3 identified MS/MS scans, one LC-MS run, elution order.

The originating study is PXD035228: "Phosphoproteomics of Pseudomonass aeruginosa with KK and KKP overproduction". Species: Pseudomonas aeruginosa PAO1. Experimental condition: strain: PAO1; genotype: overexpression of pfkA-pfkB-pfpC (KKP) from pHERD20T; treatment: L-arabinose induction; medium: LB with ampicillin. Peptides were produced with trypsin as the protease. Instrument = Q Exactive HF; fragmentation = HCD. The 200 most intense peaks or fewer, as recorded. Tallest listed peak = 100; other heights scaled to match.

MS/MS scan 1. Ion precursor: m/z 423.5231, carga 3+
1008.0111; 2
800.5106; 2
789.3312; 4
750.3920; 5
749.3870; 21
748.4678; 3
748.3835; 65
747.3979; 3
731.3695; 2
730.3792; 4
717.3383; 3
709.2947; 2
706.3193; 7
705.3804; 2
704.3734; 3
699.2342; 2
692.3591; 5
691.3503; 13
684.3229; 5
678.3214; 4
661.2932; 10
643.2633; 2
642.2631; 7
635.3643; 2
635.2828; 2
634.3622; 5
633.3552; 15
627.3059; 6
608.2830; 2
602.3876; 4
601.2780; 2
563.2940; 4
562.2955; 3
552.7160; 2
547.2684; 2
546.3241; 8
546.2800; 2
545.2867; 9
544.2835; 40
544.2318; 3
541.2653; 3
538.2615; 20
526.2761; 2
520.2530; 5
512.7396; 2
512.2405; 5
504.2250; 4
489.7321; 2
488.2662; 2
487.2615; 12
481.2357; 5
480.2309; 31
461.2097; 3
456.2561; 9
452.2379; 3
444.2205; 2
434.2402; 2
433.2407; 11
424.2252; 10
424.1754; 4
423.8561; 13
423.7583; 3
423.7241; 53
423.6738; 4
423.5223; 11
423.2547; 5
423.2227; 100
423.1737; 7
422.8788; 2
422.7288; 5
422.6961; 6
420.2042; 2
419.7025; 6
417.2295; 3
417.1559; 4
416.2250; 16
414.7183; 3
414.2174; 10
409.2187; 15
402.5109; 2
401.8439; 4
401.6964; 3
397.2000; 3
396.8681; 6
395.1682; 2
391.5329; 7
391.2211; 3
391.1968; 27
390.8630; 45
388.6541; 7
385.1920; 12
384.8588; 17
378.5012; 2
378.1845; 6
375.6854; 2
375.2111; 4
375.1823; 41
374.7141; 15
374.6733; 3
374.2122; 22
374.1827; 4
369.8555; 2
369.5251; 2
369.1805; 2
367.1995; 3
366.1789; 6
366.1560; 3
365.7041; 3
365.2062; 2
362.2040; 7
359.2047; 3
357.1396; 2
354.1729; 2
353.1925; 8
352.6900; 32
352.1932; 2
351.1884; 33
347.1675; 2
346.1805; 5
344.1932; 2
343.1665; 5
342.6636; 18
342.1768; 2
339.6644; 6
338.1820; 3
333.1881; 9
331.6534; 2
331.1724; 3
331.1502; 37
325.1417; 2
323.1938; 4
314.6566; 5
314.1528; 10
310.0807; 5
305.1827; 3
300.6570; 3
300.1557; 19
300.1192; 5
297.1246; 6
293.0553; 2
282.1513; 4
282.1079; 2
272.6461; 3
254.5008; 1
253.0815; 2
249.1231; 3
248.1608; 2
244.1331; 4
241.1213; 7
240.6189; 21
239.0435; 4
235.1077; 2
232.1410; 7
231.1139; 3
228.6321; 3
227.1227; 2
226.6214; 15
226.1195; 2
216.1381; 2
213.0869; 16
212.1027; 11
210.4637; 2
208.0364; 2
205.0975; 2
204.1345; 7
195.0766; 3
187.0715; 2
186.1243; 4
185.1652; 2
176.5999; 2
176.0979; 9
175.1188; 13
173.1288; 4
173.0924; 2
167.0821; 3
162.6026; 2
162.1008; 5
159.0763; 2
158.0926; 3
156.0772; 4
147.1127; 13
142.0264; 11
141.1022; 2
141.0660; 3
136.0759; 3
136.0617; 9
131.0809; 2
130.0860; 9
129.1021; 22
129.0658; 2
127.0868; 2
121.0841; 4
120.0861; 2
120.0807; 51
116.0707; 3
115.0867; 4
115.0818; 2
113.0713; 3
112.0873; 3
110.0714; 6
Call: RGHEFGAT[Phospho]TGR [0.99]
Intensity explained: 32%
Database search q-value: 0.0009
From protein: Adenylosuccinate synthetase (purA, Q9HUM6)
Fragment matches: 110.0714 = immonium H | 112.0873 = immonium R-NH3 | 120.0807 = immonium F | 121.0841 = immonium F M+1 | 158.0926 = y1-NH3 | 175.1188 = y1 | 176.0979 = b3^2 | 176.5999 = b3^2 M+1 | 232.1410 = y2 | 240.6189 = b4^2 | 241.1213 = b4^2 M+1 | 244.1331 = y5-H3PO4^2 | 272.6461 = y6-H3PO4^2 | 310.0807 = internal-GAT[Phospho] | 314.1528 = b5^2 | 314.6566 = b5^2 M+1 | 323.1938 = a3 | 333.1881 = y3 | 342.6636 = b6^2 | 343.1665 = b6^2 M+1 | 346.1805 = y7-H3PO4^2 | 351.1884 = b3 | 352.1932 = b3 M+1 | 369.1805 = b7-H2O^2 | 378.1845 = b7^2 | 390.8630 = parent-H3PO4^3 | 391.1968 = parent-H3PO4^3 M+1 | 391.5329 = parent-H3PO4^3 M+2 | 395.1682 = y7^2 | 416.2250 = y4-H3PO4 | 417.2295 = y4-H3PO4 M+1 | 419.7025 = b8-H3PO4^2 | 420.2042 = b8-H3PO4^2 M+1 | 423.5223 = parent^3 | 452.2379 = a4 | 480.2309 = b4 | 481.2357 = b4 M+1 | 487.2615 = y5-H3PO4 | 488.2662 = y5-H3PO4 M+1 | 544.2835 = y6-H3PO4 | 545.2867 = y6-H3PO4 M+1 | 627.3059 = b5 | 642.2631 = y6 | 643.2633 = y6 M+1 | 684.3229 = b6 | 691.3503 = y7-H3PO4 | 692.3591 = y7-H3PO4 M+1 | 789.3312 = y7

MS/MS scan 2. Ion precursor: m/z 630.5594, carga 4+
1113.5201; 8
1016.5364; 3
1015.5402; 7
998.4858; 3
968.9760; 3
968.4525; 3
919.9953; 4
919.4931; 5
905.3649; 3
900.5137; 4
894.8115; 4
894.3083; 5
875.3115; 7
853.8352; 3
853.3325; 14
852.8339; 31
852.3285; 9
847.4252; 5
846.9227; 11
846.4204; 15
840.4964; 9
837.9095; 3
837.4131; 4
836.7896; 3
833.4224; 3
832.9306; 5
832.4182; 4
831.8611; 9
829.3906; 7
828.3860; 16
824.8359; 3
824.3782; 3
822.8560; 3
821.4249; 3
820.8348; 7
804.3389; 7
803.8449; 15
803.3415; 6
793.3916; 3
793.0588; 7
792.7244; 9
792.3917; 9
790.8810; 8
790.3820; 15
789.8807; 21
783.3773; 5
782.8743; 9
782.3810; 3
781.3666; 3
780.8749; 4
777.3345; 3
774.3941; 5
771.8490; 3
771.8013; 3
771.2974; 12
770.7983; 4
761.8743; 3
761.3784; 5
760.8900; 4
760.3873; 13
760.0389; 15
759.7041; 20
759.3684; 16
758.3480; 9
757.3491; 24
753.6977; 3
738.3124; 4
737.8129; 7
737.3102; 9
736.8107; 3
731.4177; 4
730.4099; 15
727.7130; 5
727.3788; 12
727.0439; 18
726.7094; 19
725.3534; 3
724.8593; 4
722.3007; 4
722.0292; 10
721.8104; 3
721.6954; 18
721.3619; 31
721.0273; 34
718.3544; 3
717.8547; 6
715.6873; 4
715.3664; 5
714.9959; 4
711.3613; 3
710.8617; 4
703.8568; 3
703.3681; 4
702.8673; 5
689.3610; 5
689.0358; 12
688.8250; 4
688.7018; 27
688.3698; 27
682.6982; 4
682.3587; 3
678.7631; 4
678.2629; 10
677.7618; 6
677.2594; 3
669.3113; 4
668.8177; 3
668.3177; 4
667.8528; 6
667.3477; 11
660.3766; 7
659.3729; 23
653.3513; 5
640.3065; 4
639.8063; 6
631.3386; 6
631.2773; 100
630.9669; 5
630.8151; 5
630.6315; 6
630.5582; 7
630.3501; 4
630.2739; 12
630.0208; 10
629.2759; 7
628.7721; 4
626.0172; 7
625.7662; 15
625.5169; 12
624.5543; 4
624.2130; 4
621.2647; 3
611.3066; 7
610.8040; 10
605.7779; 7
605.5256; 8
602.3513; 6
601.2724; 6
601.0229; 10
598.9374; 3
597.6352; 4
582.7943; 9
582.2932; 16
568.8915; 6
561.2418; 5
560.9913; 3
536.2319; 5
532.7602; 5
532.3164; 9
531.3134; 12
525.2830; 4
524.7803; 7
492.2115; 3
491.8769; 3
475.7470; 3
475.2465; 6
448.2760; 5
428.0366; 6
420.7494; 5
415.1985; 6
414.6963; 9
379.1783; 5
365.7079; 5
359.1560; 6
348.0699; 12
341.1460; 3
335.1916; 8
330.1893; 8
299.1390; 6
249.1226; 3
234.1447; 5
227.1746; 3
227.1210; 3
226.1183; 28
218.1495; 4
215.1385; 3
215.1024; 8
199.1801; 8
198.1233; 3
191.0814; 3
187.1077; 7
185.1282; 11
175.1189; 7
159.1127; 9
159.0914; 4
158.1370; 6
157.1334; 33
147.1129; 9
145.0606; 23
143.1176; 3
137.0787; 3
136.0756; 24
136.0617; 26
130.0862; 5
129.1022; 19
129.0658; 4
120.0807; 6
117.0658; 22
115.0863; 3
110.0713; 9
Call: GSVDPQSAKATHQVDGLAGAT[Phospho]LTSK [0.98]
Intensity explained: 36%
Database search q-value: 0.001
From protein: Na(+)-translocating NADH-quinone reductase subunit C (nqrC, Q9HZK8)
Fragment matches: 110.0713 = immonium H | 117.0658 = a2 | 129.1022 = y1-H2O | 130.0862 = y1-NH3 | 145.0606 = b2 | 147.1129 = y1 | 226.1183 = b3-H2O | 227.1210 = b3-H2O M+1 | 234.1447 = y2 | 330.1893 = y7-H3PO4^2 | 335.1916 = y3 | 341.1460 = b4-H2O | 359.1560 = b4 | 365.7079 = y8-H3PO4^2 | 379.1783 = y7^2 | 414.6963 = y8^2 | 415.1985 = y8^2 M+1 | 448.2760 = y4 | 531.3134 = y5-H3PO4 | 602.3513 = y6-H3PO4 | 630.5582 = parent^4 | 659.3729 = y7-H3PO4 | 660.3766 = y7-H3PO4 M+1 | 703.8568 = b14^2 | 721.0273 = y21^3 | 721.3619 = y21^3 M+1 | 721.6954 = y21^3 M+2 | 722.0292 = y21^3 M+3 | 730.4099 = y8-H3PO4 | 731.4177 = y8-H3PO4 M+1 | 757.3491 = y7 | 758.3480 = y7 M+1 | 759.3684 = y22^3 | 759.7041 = y22^3 M+1 | 760.0389 = y22^3 M+2 | 780.8749 = b16-H2O^2 | 781.3666 = b16-NH3^2 | 789.8807 = b16^2 | 790.3820 = b16^2 M+1 | 790.8810 = b16^2 M+2 | 792.3917 = y23^3 | 792.7244 = y23^3 M+1 | 793.0588 = y23^3 M+2 | 793.3916 = y23^3 M+3 | 828.3860 = y8 | 829.3906 = y8 M+1 | 837.4131 = b17-H2O^2 | 837.9095 = b17-H2O^2 M+1 | 846.4204 = b17^2 | 846.9227 = b17^2 M+1 | 847.4252 = b17^2 M+2 | 900.5137 = y10-H3PO4 | 919.4931 = y19-H3PO4^2 | 919.9953 = y19-H3PO4^2 M+1 | 998.4858 = y10 | 1015.5402 = y11-H3PO4 | 1016.5364 = y11-H3PO4 M+1 | 1113.5201 = y11

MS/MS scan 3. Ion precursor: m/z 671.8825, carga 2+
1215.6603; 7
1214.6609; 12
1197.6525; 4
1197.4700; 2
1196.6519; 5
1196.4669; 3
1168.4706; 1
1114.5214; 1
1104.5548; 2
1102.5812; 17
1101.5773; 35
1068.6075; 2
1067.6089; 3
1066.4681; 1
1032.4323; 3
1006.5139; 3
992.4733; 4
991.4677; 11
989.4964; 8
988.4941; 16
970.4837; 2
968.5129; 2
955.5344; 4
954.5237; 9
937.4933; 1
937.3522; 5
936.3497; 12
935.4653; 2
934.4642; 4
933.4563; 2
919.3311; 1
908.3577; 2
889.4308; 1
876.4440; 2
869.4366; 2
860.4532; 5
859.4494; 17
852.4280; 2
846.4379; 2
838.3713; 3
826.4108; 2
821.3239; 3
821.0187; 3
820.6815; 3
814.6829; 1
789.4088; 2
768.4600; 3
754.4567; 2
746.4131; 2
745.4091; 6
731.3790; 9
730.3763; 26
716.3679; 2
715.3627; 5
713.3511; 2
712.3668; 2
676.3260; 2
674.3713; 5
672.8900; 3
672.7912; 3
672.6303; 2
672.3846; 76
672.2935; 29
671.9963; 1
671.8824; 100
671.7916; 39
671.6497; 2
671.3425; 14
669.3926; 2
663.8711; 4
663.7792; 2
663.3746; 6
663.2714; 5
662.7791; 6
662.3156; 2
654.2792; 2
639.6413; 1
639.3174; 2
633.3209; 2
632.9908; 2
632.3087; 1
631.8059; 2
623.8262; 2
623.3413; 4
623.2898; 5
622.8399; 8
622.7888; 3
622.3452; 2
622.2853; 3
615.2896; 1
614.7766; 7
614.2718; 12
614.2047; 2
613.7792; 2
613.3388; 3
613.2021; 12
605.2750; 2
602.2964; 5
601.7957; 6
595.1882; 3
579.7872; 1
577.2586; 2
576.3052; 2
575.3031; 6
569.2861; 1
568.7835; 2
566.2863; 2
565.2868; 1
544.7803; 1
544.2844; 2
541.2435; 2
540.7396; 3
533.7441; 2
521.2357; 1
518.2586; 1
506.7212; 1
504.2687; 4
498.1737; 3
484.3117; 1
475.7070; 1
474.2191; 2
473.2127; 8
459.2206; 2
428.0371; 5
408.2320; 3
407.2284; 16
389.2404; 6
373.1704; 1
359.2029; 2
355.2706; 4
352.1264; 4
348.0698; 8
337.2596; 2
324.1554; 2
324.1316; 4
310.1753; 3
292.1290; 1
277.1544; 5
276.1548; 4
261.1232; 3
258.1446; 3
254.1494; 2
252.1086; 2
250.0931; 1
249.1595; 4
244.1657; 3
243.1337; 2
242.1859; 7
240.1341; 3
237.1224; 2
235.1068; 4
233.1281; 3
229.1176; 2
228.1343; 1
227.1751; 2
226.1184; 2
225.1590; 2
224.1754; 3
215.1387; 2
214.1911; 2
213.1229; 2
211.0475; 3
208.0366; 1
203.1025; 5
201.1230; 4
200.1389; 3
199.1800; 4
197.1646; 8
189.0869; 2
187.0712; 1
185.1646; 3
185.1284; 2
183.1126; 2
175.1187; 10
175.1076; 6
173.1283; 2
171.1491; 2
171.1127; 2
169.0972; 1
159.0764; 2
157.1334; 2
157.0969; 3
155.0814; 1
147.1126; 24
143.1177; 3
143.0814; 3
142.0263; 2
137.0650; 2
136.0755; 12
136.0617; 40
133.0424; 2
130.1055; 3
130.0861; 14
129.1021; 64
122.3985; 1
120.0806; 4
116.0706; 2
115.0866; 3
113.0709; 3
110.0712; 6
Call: KIIENAVADLEK [0.99]
Intensity explained: 45%
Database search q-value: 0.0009
From protein: Large ribosomal subunit protein uL5 (rplE, Q9HWE7)
Fragment matches: 129.1021 = y1-H2O | 130.0861 = y1-NH3 | 130.1055 = y1-H2O M+1 | 147.1126 = y1 | 214.1911 = a2 | 224.1754 = b2-H2O | 225.1590 = b2-NH3 | 242.1859 = b2 | 258.1446 = y2-H2O | 276.1548 = y2 | 337.2596 = b3-H2O | 355.2706 = b3 | 389.2404 = y3 | 484.3117 = b4 | 504.2687 = y4 | 575.3031 = y5 | 576.3052 = y5 M+1 | 663.3746 = parent-NH3^2 | 663.8711 = parent-NH3^2 M+1 | 669.3926 = b6 | 671.8824 = parent^2 | 672.3846 = parent^2 M+1 | 672.8900 = parent^2 M+2 | 674.3713 = y6 | 745.4091 = y7 | 746.4131 = y7 M+1 | 768.4600 = b7 | 859.4494 = y8 | 860.4532 = y8 M+1 | 937.4933 = b9-NH3 | 954.5237 = b9 | 955.5344 = b9 M+1 | 970.4837 = y9-H2O | 988.4941 = y9 | 989.4964 = y9 M+1 | 1067.6089 = b10 | 1068.6075 = b10 M+1 | 1101.5773 = y10 | 1102.5812 = y10 M+1 | 1196.6519 = b11 | 1197.6525 = b11 M+1 | 1214.6609 = y11 | 1215.6603 = y11 M+1